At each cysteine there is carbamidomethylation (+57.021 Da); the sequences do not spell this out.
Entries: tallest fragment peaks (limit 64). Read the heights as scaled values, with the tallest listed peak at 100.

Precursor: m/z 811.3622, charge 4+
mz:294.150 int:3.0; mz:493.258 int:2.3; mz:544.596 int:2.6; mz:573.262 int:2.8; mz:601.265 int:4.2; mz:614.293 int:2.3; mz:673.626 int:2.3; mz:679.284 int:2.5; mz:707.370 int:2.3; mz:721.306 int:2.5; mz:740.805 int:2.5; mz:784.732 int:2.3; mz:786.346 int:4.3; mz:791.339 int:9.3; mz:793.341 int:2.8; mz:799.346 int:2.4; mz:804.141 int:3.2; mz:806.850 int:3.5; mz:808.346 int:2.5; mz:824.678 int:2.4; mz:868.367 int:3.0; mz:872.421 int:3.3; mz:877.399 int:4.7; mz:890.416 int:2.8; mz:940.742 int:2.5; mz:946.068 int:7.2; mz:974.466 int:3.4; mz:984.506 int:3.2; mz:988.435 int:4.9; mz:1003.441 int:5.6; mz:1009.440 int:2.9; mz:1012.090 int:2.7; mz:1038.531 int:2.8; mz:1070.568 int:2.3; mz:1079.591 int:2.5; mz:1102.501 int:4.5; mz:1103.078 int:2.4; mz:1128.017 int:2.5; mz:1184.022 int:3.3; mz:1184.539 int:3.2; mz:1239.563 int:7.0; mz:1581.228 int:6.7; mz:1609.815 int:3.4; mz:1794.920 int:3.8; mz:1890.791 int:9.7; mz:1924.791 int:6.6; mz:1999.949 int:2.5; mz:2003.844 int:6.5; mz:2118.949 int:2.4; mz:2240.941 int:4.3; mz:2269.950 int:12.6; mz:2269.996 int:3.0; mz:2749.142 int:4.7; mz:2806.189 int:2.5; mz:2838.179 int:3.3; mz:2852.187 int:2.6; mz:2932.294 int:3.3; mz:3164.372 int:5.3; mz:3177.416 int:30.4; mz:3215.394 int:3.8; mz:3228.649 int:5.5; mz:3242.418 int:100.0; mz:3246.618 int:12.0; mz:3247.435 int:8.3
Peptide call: CPETLFQPSFIGMESAGIHETTYNSIM[Oxidation]K and a calcium ion in place of two protons (+37.947 Da), position not fixed by the fragments
Match confidence: low
Precursor neutral mass: 3241.420 Da
Assignments:
3242.42,precursor
2269.95,b20
1890.79,b17
1239.56,y10
2003.84,b18
2749.14,b24
1102.50,y9
601.27,b5
806.85,precursor-H2O⁴⁺
2932.29,b26-NH3
1184.02,y21²⁺
872.42,y7
294.15,y2
2270.00,y20
1009.44,y18-H2O²⁺
2118.95,y19-CH4SO
707.37,y6-CH4SO

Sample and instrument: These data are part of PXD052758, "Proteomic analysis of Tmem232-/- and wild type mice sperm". This one is from Mus musculus. Conditions of this sample: material: sperm from caudal epididymis; time: 8 weeks old; multiplexed genotypes: Tmem232 knockout and wild type. The peptides result from digestion with trypsin. Recorded on timsTOF Pro. The peak lists were processed by MaxQuant, which moves fragments of known charge to their 1+ m/z.